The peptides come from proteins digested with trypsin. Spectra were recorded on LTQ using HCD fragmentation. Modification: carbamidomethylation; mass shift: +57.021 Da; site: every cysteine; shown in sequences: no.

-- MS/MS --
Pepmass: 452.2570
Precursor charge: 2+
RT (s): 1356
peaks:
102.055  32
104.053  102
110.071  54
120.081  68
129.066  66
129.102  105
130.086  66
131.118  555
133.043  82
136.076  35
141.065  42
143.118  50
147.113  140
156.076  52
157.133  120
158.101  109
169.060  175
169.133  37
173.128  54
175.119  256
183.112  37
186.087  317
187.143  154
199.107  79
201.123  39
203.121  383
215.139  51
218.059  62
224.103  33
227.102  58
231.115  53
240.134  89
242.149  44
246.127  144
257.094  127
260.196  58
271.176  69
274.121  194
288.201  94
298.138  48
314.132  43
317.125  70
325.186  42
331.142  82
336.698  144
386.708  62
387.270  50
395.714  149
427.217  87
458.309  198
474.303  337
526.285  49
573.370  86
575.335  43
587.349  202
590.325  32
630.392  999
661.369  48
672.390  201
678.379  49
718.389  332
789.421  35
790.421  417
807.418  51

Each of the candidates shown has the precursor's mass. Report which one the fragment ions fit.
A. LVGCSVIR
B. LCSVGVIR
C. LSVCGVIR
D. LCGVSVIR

D, i.e. LCGVSVIR. Ion matches (b and y): 6 for A, 7 for B, 6 for C and 10 for D.

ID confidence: secure, 99%
Peak annotations: 630.392 -> y6+, 790.421 -> y7+, 474.303 -> y4+, 175.119 -> y1+, 274.121 -> b2+, 395.714 -> y7++, 246.127 -> a2+, 288.201 -> y2+, 573.370 -> y5+, 133.043 -> imm. C(cam), 331.142 -> b3+, 317.125 -> int(CGV), 271.176 -> y2-NH3+, 386.708 -> y7-H2O++, 387.270 -> y3+